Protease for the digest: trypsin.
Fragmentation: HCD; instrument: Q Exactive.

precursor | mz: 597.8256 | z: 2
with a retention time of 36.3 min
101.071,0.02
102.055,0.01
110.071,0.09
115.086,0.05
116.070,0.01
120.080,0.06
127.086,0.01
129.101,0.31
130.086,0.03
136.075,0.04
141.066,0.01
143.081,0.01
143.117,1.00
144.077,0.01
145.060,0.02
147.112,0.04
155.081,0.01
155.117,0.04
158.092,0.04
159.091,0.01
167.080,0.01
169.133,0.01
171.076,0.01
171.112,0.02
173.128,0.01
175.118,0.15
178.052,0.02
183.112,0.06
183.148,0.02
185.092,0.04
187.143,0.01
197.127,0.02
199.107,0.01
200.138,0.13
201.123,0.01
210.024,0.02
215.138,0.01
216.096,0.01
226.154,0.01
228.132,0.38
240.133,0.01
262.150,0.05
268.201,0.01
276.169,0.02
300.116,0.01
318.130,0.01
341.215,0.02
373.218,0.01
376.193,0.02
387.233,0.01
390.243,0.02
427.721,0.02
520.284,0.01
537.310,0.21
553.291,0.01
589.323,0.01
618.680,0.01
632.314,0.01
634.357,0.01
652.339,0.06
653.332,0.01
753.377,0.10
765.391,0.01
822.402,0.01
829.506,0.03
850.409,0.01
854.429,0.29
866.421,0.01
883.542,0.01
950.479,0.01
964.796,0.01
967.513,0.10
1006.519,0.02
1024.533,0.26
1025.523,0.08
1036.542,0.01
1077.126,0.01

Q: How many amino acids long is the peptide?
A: Peptide length = 10 residues.

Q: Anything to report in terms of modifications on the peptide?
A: Yes, the peptide bears carbamidomethylation on the N-terminus.

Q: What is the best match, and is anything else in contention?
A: [+57.0215]-LGITTDFKSR
Conf.: high, 85%
Other possibilities: another sequence or form [very low, 15%]

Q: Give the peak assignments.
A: y1 +R 175.118, y2 +S 262.150, y3 +K 390.243, y4 +F 537.310, y5 +D 652.339, y6 +T 753.377, y7 +T 854.429, y7^2 427.721, y8 +I 967.513, y9 +G 1024.533, b1 +[+57.0215]-L 171.112, b2 +G 228.132, b3 +I 341.215, y1-NH3 158.092, y3-NH3 373.218, y4-NH3 520.284, y8-NH3 950.479, y9-H2O 1006.519, a1 143.117, a2 200.138, IT-CO internal 187.143, IT-H2O internal 197.127, IT internal 215.138, FK internal 276.169, TTD-H2O internal 300.116, TTD internal 318.130, imm F 120.080

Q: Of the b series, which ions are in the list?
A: b1, b2 and b3.

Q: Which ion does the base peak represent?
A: At m/z 143.117: a1, corresponding to the first residue (L), charge 1+, minus CO.

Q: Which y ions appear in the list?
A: y1, y2, y3, y4, y5, y6, y7, y8 and y9.

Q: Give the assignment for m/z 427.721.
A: For m/z 427.721, the assignment is y7^2: the last 7 residues (TTDFKSR), charge 2+.